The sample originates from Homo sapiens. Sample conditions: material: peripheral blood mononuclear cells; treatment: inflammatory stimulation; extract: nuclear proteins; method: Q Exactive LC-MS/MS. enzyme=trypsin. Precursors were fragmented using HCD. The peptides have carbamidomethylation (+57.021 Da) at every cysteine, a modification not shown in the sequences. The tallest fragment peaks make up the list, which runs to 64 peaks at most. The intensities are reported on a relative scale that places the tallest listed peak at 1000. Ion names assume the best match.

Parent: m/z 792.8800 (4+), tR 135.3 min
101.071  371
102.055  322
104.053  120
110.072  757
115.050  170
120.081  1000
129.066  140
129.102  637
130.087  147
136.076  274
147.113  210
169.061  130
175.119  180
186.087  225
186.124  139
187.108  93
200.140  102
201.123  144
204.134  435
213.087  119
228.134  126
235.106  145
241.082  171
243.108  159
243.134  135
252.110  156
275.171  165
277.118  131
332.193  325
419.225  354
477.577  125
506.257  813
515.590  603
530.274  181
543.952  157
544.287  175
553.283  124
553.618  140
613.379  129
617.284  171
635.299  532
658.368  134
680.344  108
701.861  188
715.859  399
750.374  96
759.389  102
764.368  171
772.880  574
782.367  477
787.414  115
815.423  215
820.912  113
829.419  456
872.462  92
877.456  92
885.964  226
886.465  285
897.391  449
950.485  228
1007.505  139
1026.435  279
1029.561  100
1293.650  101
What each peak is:
y1: 147.113
y2: 204.134
y3: 275.171
y4: 332.193
y5: 419.225
y6: 506.257
y7: 635.299
y8: 782.367
y9: 897.391
y10: 1026.435
b4: 530.274
b5: 658.368
b6: 787.414
b10: 1293.650
b11^2: 715.859
b11^3: 477.577
b12^2: 772.880
b12^3: 515.590
b13^2: 829.419
b13^3: 553.283
b14^2: 885.964
b15^2: 950.485
b17^2: 1007.505
y1-H2O: 129.102
y1-NH3: 130.087
y2-H2O: 186.124
y2-NH3: 187.108
y7-H2O: 617.284
b13-NH3^2: 820.912
b14-NH3^2: 877.456
int GG: 115.050
int GA: 129.066
int GQ: 186.087
int NL-CO: 200.140
int NL: 228.134
int GGQ: 243.108
int LE: 243.134
int HN: 252.110
int FE: 277.118
imm. Q: 101.071
imm. E: 102.055
imm. M: 104.053
imm. H: 110.072
imm. F: 120.081
imm. Y: 136.076
b13^3 iso1: 553.618
b14^2 iso1: 886.465
Putative peptide: MRLEKEIETYHNLLEGGQEDFESSGAGK via the M+1 peak
Assignment confidence: 0.90
Lower-ranked matches: none found
Chemical formula: C135H211N37O49S
Monoisotopic mass: 3166.4877 Da
Explained intensity: 85%
Protein's organism: Homo sapiens
Residues whose order the peaks leave open: M1-E4, I7-Y10